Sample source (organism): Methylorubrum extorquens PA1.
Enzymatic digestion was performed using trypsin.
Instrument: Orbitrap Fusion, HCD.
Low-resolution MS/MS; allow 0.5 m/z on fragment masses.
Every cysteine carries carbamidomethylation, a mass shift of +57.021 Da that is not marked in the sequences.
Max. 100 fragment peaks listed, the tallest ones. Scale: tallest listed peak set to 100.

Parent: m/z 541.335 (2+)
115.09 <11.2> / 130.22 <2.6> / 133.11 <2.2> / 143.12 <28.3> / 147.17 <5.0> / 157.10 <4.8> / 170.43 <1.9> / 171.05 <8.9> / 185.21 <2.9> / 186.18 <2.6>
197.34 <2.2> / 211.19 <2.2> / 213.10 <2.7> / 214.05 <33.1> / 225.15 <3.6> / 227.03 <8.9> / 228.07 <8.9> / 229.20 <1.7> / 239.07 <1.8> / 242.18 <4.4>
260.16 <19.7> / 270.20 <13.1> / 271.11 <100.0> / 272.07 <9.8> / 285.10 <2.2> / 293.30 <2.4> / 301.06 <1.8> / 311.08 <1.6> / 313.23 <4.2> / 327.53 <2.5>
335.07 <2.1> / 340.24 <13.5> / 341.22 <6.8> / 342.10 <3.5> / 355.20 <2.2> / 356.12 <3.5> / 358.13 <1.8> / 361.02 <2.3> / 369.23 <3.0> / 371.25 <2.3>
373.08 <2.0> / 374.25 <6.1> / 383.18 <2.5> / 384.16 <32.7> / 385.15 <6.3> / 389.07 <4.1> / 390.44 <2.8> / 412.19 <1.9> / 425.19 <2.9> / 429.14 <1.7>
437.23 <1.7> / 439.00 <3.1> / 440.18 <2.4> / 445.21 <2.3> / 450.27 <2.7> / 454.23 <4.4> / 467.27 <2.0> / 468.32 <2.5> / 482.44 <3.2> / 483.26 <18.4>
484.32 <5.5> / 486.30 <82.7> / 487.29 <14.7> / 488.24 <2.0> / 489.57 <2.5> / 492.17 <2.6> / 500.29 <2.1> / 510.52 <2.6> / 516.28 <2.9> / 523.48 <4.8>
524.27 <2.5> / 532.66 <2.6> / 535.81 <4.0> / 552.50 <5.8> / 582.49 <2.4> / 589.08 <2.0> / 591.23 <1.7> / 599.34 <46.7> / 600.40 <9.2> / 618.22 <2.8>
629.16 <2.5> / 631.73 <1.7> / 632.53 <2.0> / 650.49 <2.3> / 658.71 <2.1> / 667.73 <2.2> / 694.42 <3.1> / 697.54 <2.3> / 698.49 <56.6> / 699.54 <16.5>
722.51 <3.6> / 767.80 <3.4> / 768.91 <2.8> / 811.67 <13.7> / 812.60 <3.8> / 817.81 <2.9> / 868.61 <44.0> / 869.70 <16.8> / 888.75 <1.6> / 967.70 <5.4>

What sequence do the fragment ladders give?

The precursor sits at m/z 541.335 with charge 2+, so the neutral mass is 1080.655 Da.

Beginning at water plus a proton (19.018), read the y ions from the C-terminus:
y1 147.17: +128.15 = K/Q
y2 260.16: +112.99 = L/I
y4 486.30: +226.14 = tentatively E + P, or L/I + L/I, order unknown
y5 599.34: +113.04 = L/I
y6 698.49: +99.15 = V
y7 811.67: +113.18 = L/I
y8 868.61: +56.94 = G
Whole peptide (MH+) minus the last y ion: 213.05 = tentatively G + R, or N + V, order unknown

From a start of one proton (1.007), the b ions read from the N-terminal end:
b(n) 115.09: +114.08 = possibly N, or G + G
b(n) 214.05: +98.96 = V
b(n) 271.11: +57.06 = G
b(n) 384.16: +113.05 = L/I
b(n) 483.26: +99.10 = V

What the steps support is [114.08]VGLVL[226.14]L(K/Q); they leave the rest open. I and L are not distinguished.

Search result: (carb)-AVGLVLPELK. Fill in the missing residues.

(carb)-A accounts for the 114.08 gap (calc. 114.043).
PE accounts for the 226.14 gap (calc. 226.095).
Its calculated mass is 1080.654 Da, and the precursor gives 1080.655.

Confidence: fairly confident, 90%
Explained peaks: 271.11 [b3+], 486.30 [y4+], 698.49 [y6+], 599.34 [y5+], 868.61 [y8+], 214.05 [b2+], 384.16 [b4+], 260.16 [y2+], 483.26 [b5+], 869.70 [y8+ M+1], 699.54 [y6+ M+1], 487.29 [y4+ M+1], 811.67 [y7+], 115.09 [b1+], 600.40 [y5+ M+1], 385.15 [b4+ M+1], 147.17 [y1+], 242.18 [y2-H2O+], 812.60 [y7+ M+1], 356.12 [a4+], 371.25 [y3-H2O+]